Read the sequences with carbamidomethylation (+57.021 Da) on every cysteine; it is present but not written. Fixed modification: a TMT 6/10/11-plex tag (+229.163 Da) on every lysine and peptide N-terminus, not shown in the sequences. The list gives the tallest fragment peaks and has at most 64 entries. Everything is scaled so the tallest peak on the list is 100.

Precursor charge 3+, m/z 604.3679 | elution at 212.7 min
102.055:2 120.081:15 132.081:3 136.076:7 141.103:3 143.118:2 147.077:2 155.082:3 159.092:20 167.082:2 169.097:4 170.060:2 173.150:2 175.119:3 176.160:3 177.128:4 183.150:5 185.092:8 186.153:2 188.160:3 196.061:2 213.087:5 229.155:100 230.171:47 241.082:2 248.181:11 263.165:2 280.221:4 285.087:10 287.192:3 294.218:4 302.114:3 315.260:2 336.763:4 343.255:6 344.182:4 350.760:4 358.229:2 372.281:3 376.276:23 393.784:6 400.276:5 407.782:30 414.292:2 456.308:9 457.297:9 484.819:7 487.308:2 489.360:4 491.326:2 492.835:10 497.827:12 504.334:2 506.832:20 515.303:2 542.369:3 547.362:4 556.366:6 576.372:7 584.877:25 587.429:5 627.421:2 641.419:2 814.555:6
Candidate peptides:
1. KLNPTVGLWDPL (confidence 99%)
Molecular formula: C80[13C]8H141N17[15N]2O21; Calculated mass: 1810.0759 Da; Precursor mass error: +3.3 ppm; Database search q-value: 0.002; Species: Emiliania huxleyi; Cleavage: one end was not made by the enzyme; Order not fixed by the main ion series: P11-L12
Peak identities: 229.155 -> y_2 +PL, 344.182 -> y_3 +D, 587.429 -> b_1 +K, 294.218 -> b_1++, 350.760 -> b_2++ +L, 814.555 -> b_3 +N, 407.782 -> b_3++, 456.308 -> b_4++ +P, 506.832 -> b_5++ +T, 556.366 -> b_6++ +V, 584.877 -> b_7++ +G, 641.419 -> b_8++ +L, 497.827 -> b_5-H2O++, 547.362 -> b_6-H2O++, 185.092 -> DP-CO internal, 213.087 -> DP internal, 302.114 -> WD internal, 159.092 -> immonium W, 230.171 -> whole tag

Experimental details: Taxonomy: Emiliania huxleyi. Quantitative TMT proteomics of whole-cell Emiliania huxleyi proteome over a 24 hour light/dark cycle, and comparing calcifying C-cells with non-calcifying N-cells. The design samples time points across the diel cycle. Protein digestion was performed with trypsin. Instrument = Q Exactive HF; fragmentation = HCD.